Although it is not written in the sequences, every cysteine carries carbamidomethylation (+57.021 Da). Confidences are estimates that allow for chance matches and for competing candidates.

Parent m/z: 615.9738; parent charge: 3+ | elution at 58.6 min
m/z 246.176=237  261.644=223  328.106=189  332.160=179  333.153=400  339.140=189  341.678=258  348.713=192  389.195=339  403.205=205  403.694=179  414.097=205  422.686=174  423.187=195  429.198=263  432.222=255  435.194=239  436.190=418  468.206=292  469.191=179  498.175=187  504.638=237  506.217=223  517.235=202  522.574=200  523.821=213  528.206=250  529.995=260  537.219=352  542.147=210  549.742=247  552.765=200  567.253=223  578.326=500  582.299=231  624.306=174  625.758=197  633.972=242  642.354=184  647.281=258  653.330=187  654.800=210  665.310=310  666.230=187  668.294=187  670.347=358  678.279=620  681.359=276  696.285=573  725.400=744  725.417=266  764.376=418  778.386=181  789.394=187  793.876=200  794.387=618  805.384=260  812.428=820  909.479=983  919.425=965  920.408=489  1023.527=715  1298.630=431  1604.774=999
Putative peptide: QIEDISHNPSFAFNVK
Confidence in the match: 99%
Modified residues: none; Molecular formula: C83H124N22O26; Calculated monoisotopic mass: 1844.9057 Da; Error: -3.3 ppm; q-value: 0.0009; Neutral mass: 1844.900 Da; Order not fixed by the main ion series: Q1-I2, E3-I5, S6-H7, A12-N14, V15-K16
Peak identities: {"246.176": "y2", "578.326": "y5", "725.400": "y6", "812.428": "y7", "909.479": "y8", "1023.527": "y9", "624.306": "y11²⁺", "1604.774": "y14", "793.876": "y14-H2O²⁺", "794.387": "y14-NH3²⁺", "468.206": "b4-H2O", "469.191": "b4-NH3", "805.384": "b7-H2O", "403.694": "b7-NH3²⁺", "919.425": "b8-H2O", "920.408": "b8-NH3", "332.160": "int(PSF)", "333.153": "int(AFN)", "339.140": "int(SHN)", "432.222": "int(AFNV)", "436.190": "int(SHNP)"}

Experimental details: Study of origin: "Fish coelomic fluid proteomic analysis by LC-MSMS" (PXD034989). Digested with trypsin. Spectrometer: timsTOF Pro.